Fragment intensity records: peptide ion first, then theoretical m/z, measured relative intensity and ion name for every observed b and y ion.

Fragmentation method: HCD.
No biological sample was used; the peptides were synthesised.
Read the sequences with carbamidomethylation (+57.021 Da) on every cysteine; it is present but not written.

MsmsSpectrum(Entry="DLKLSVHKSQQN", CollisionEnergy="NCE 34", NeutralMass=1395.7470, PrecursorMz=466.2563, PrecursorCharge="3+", ions={133.061: (100, "y1"), 229.118: (18, "b2"), 261.119: (9, "y2"), 357.213: (9, "b3"), 371.186: (16, "y6^2"), 389.178: (1, "y3"), 397.232: (8, "b7^2"), 420.720: (4, "y7^2"), 464.236: (9, "y8^2"), 470.297: (18, "b4"), 476.210: (2, "y4"), 504.795: (6, "b9^2"), 520.778: (23, "y9^2"), 557.329: (15, "b5"), 568.825: (27, "b10^2"), 584.825: (41, "y10^2"), 604.305: (21, "y5"), 632.854: (9, "b11^2"), 641.367: (2, "y11^2"), 656.398: (8, "b6"), 741.364: (11, "y6"), 793.457: (8, "b7"), 840.432: (2, "y7"), 921.552: (1, "b8"), 927.464: (4, "y8"), 1040.548: (2, "y9")})

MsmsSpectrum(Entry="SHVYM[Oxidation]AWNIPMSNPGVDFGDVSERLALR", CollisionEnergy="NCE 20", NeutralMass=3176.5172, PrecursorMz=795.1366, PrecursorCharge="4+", ions={175.119: (3, "y1"), 225.098: (1, "b2"), 446.195: (5, "b7^2"), 503.216: (16, "b8^2"), 544.290: (2, "y15^3"), 559.758: (32, "b9^2"), 631.846: (2, "y11^2"), 687.346: (49, "y19^3"), 689.360: (2, "y12^2"), 705.302: (5, "b6"), 725.041: (3, "y20^3"), 738.894: (5, "y13^2"), 767.405: (5, "y14^2"), 815.931: (11, "y15^2"), 872.952: (5, "y16^2"), 916.469: (7, "y17^2"), 981.989: (4, "y18^2"), 1005.425: (17, "b8"), 1030.515: (100, "y19^2"), 1087.057: (5, "y20^2"), 1118.509: (18, "b9"), 1144.079: (3, "y21^2")})

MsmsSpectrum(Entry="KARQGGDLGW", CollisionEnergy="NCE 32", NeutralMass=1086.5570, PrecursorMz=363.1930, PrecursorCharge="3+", ions={205.097: (51, "y1"), 262.119: (18, "y2"), 299.675: (10, "b6^2"), 356.240: (5, "b3"), 357.188: (100, "b7^2"), 413.730: (5, "b8^2"), 442.241: (10, "b9^2"), 484.299: (3, "b4"), 541.320: (4, "b5"), 598.342: (16, "b6"), 713.369: (69, "b7")})

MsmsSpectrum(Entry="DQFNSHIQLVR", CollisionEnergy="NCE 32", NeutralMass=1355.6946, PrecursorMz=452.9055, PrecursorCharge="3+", ions={175.119: (48, "y1"), 244.093: (48, "b2"), 274.187: (18, "y2"), 314.711: (3, "y5^2"), 383.240: (65, "y6^2"), 387.271: (35, "y3"), 391.161: (2, "b3"), 426.756: (53, "y7^2"), 483.778: (59, "y8^2"), 515.330: (100, "y4"), 557.312: (61, "y9^2"), 628.414: (95, "y5"), 765.473: (28, "y6"), 852.505: (30, "y7"), 966.548: (4, "y8")})

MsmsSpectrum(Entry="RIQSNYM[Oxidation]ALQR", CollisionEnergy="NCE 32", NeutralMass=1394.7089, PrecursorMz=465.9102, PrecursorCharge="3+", ions={175.119: (19, "y1"), 199.629: (3, "b3^2"), 208.634: (2, "y3^2"), 243.145: (1, "b4^2"), 244.153: (1, "y4^2"), 270.192: (13, "b2"), 300.167: (2, "b5^2"), 303.178: (23, "y2"), 317.671: (3, "y5^2"), 381.698: (10, "b6^2"), 398.251: (33, "b3"), 399.202: (2, "y6^2"), 416.262: (35, "y3"), 455.216: (1, "b7^2"), 485.283: (13, "b4"), 487.299: (100, "y4"), 490.735: (1, "b8^2"), 599.326: (73, "b5"), 620.311: (1, "y10^2"), 634.334: (19, "y5"), 762.389: (24, "b6"), 797.397: (3, "y6"), 909.425: (1, "b7"), 911.440: (1, "y7"), 980.462: (1, "b8"), 998.472: (1, "y8")})

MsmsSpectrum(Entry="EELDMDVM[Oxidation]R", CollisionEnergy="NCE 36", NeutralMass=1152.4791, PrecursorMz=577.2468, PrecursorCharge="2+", ions={175.119: (56, "y1"), 259.092: (82, "b2"), 322.154: (26, "y2"), 334.149: (4, "y5^2"), 421.223: (64, "y3"), 536.250: (80, "y4"), 667.290: (88, "y5"), 782.317: (100, "y6"), 895.401: (36, "y7"), 1024.444: (1, "y8")})

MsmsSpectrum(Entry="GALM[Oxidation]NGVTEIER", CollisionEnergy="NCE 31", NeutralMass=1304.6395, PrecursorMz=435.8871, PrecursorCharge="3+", ions={129.066: (33, "b2"), 175.119: (71, "y1"), 242.150: (22, "b3"), 304.162: (51, "y2"), 389.185: (8, "b4"), 417.246: (100, "y3"), 532.756: (5, "y9^2"), 546.288: (51, "y4"), 560.250: (5, "b6"), 647.336: (46, "y5"), 746.404: (8, "y6"), 803.426: (22, "y7"), 917.469: (20, "y8")})

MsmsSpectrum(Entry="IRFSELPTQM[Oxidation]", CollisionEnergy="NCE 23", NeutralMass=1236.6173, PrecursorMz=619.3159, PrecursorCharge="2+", ions={166.053: (28, "y1"), 270.192: (4, "b2"), 294.112: (12, "y2"), 373.713: (1, "b6^2"), 395.159: (3, "y3"), 417.261: (1, "b3"), 422.240: (2, "b7^2"), 472.764: (2, "b8^2"), 492.212: (79, "y4"), 504.293: (2, "b4"), 536.793: (5, "b9^2"), 605.296: (10, "y5"), 633.336: (14, "b5"), 734.339: (1, "y6"), 746.420: (100, "b6"), 821.371: (1, "y7"), 843.472: (3, "b7"), 944.520: (17, "b8"), 968.439: (3, "y8"), 1072.579: (28, "b9"), 1124.541: (1, "y9")})

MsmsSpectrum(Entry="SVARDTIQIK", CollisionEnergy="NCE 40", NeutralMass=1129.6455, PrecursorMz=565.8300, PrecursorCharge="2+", ions={147.113: (91, "y1"), 187.108: (22, "b2"), 258.145: (11, "b3"), 260.197: (35, "y2"), 315.664: (8, "b6^2"), 388.255: (6, "y3"), 414.246: (6, "b4"), 436.235: (4, "b8^2"), 529.273: (12, "b5"), 630.321: (56, "b6"), 717.414: (3, "y6"), 743.405: (78, "b7"), 871.463: (100, "b8"), 944.552: (3, "y8"), 984.547: (7, "b9")})

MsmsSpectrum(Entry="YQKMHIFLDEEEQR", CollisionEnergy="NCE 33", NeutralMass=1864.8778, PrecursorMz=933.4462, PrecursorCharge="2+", ions={175.119: (20, "y1"), 292.129: (55, "b2"), 303.178: (34, "y2"), 420.224: (14, "b3"), 432.220: (15, "y3"), 533.246: (19, "y8^2"), 551.265: (34, "b4"), 561.263: (15, "y4"), 658.318: (13, "y10^2"), 688.324: (24, "b5"), 690.305: (56, "y5"), 787.885: (25, "y12^2"), 801.408: (21, "b6"), 805.332: (29, "y6"), 851.914: (4, "y13^2"), 918.416: (30, "y7"), 948.476: (3, "b7"), 1061.560: (4, "b8"), 1065.485: (100, "y8"), 1176.587: (4, "b9"), 1178.569: (65, "y9"), 1315.628: (80, "y10"), 1446.668: (38, "y11"), 1574.763: (11, "y12")})

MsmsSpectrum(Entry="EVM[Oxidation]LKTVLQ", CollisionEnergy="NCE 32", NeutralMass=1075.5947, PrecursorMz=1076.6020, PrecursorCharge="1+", ions={376.154: (100, "b3"), 489.238: (39, "b4"), 588.372: (34, "y5"), 718.380: (62, "b6"), 817.449: (44, "b7"), 930.533: (32, "b8")})